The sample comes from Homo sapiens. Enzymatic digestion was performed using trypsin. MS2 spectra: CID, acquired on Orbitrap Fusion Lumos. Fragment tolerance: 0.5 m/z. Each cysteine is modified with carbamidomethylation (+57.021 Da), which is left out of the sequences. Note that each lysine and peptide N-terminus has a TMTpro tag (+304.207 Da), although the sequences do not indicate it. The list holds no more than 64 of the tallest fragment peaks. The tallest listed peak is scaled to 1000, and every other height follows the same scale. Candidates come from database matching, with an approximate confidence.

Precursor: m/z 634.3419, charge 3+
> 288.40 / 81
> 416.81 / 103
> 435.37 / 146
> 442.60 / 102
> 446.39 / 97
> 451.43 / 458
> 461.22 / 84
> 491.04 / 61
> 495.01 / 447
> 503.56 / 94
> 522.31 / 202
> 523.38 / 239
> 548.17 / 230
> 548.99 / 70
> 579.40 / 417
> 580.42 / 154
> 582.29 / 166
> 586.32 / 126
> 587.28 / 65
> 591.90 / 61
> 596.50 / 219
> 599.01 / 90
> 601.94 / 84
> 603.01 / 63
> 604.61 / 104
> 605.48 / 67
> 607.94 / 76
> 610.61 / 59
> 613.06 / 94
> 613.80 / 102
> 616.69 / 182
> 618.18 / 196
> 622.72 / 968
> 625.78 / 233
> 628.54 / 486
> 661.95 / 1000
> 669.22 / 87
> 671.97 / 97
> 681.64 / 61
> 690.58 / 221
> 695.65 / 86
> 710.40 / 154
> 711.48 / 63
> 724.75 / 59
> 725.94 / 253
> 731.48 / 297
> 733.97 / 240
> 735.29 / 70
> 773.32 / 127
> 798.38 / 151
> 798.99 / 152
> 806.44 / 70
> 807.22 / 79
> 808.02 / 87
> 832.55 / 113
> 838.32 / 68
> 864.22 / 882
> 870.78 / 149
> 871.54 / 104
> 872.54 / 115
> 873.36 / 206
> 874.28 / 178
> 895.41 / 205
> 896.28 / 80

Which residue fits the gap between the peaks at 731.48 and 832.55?
The peaks are 101.07 apart, matching threonine (T) with residue mass 101.05.

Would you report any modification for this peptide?
The answer is no.

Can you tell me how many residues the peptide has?
Peptide length = 15 residues.

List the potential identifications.
  IEAITSSGQMGSFIR - 99%

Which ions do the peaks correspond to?
435.37: y3+, 495.01: b7-H2O++, 522.31: y4+, 579.40: y5+, 580.42: y5+ isotope, 596.50: b9++, 628.54: parent-H2O+++, 661.95: b10++, 690.58: b11++, 710.40: y6+, 711.48: y6+ isotope, 731.48: b4+, 832.55: b5+, 838.32: y7+, 864.22: b14++, 895.41: y8+, 896.28: y8+ isotope

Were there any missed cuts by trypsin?
None were missed.

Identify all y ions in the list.
y3, y4, y5, y6, y7 and y8.

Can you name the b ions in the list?
b4, b5, b9, b10, b11 and b14.

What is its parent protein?
mRNA export factor GLE1 (GLE1, Q53GS7), residues 656 to 670.